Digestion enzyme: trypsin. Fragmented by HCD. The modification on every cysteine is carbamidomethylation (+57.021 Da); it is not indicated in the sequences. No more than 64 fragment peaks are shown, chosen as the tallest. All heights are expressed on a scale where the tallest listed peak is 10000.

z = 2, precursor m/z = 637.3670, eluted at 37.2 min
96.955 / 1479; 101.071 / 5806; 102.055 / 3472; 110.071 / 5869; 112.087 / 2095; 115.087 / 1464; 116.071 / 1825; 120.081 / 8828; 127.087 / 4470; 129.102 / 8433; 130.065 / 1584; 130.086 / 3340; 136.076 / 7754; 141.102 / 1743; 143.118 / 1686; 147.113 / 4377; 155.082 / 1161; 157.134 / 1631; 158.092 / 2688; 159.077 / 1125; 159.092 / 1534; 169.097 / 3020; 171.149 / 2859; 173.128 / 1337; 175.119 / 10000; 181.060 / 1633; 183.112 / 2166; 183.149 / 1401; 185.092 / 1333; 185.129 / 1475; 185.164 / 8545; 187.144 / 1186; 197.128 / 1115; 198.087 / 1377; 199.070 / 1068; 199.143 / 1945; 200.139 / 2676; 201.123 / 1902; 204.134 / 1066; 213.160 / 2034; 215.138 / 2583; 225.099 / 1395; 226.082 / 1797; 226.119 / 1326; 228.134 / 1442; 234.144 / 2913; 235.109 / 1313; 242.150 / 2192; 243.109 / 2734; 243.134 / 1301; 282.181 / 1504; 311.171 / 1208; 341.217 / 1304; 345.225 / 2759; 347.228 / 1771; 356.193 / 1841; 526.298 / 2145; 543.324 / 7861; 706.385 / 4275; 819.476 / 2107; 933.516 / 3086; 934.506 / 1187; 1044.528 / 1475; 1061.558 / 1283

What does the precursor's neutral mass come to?
In daltons, 1272.719, from (m/z − 1.00728) × 2.

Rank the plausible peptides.
1. VIQNLYPALSR (confidence 0.99)

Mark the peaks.
175.119,y1
543.324,y5
706.385,y6
819.476,y7
933.516,y8
213.160,b2
341.217,b3
158.092,y1-NH3
526.298,y5-NH3
185.164,a2
282.181,int PAL
356.193,int IQN
101.071,Q immonium
112.087,R-NH3 immonium
136.076,Y immonium